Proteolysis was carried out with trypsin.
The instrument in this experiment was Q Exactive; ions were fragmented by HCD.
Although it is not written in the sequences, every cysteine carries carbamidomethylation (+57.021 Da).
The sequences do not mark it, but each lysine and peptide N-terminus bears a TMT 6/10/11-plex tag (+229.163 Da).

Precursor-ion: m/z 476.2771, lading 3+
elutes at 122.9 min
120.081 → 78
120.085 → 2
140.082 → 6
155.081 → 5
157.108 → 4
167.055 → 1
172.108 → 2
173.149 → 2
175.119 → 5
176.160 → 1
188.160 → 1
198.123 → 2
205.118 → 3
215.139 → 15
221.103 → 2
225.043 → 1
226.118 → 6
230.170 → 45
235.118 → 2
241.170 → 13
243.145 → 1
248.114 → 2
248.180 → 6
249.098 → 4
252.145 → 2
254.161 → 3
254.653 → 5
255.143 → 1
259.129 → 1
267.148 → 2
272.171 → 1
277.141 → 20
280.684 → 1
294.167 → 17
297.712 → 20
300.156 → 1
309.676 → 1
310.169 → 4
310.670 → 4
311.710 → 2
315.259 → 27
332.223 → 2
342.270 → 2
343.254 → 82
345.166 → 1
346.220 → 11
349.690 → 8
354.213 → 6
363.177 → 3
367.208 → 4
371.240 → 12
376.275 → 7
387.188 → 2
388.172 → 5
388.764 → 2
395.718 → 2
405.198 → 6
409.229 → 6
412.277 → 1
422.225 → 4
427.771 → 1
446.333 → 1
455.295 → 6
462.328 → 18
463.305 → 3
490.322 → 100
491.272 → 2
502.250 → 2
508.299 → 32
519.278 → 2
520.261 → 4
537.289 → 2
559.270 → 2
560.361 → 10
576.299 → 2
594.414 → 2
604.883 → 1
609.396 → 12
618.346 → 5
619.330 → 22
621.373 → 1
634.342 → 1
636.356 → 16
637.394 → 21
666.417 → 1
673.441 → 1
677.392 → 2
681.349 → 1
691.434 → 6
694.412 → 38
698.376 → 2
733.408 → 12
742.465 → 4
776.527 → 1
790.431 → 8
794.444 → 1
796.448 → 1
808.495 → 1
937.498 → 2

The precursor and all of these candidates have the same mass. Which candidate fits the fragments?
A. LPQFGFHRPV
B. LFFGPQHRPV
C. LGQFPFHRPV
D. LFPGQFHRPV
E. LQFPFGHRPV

B, that is, LFFGPQHRPV. The b and y ion matches total 5 for A, 14 for B, 5 for C, 7 for D and 5 for E.

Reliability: 0.99
Peak labels: 215.139 y(2); 371.240 y(3); 508.299 y(4); 254.653 y(4)++; 636.356 y(5); 733.408 y(6); 367.208 y(6)++; 790.431 y(7); 395.718 y(7)++; 937.498 y(8); 343.254 b(1); 490.322 b(2); 637.394 b(3); 694.412 b(4); 354.213 y(3)-NH3; 491.272 y(4)-NH3; 619.330 y(5)-NH3; 310.169 y(5)-NH3++; 315.259 a(1); 462.328 a(2); 609.396 a(3); 666.417 a(4); 155.081 internal GP; 198.123 internal PQ-CO; 226.118 internal PQ; 254.161 internal RP; 294.167 internal HR; 363.177 internal PQH; 422.225 internal QHR; 519.278 internal PQHR; 120.081 imm(F); 230.170 cleaved tag